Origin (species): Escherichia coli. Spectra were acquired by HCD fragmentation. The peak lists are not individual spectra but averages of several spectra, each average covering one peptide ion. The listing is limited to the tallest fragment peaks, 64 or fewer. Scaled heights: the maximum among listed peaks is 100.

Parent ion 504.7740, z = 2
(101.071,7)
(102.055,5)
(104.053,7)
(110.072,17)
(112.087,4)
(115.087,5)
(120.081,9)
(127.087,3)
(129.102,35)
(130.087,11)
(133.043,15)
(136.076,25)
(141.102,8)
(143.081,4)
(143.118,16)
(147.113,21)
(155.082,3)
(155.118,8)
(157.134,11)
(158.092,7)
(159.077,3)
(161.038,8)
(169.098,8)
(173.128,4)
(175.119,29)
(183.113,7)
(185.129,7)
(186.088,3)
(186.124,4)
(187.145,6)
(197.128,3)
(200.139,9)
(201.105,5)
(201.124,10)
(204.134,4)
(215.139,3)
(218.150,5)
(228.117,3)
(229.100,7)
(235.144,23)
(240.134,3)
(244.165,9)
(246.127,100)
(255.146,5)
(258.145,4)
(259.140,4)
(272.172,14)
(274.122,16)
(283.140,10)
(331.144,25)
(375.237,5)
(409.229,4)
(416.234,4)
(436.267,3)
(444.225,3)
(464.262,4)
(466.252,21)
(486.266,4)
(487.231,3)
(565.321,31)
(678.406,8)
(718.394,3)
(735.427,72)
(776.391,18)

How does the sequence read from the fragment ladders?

The precursor at m/z 504.7740 with charge 2+ has a neutral mass of 1007.533 Da.

For the y series, read from the C-terminus and start from water plus a proton (19.018):
y1 175.119: +156.101 = R
y2 272.172: +97.053 = P
y3 409.229: +137.057 = H
y4 466.252: +57.023 = G
y5 565.321: +99.069 = V
y6 678.406: +113.085 = L/I
y7 735.427: +57.021 = G
Between the last y ion and the whole peptide (MH+): 273.11 = possibly S + W (order not shown)

In the b series, reading runs from the N-terminus and begins at a proton (1.007):
b2 274.122: +273.115 = possibly S + W (order not shown)
b3 331.144: +57.022 = G
b4 444.225: +113.081 = L/I

Together the steps give <gap 273.115>GLVGHPR, with each open stretch written as its mass. Mass does not tell L from I, so L stands for either.

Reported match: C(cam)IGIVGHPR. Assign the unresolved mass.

273.115 Da is C(cam)I, whose residues add up to 273.115.
Peptide mass: 1007.533 Da (calculated).

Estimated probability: 0.99
Annotated peaks: 246.127 -> a(2), 735.427 -> y(7), 565.321 -> y(5), 175.119 -> y(1), 331.144 -> b(3), 466.252 -> y(4), 110.072 -> Imm-H, 274.122 -> b(2), 133.043 -> a(1), 272.172 -> y(2), 678.406 -> y(6), 158.092 -> y(1)-NH3, 255.146 -> y(2)-NH3, 416.234 -> a(4), 409.229 -> y(3), 112.087 -> Imm-R-NH3, 718.394 -> y(7)-NH3, 444.225 -> b(4)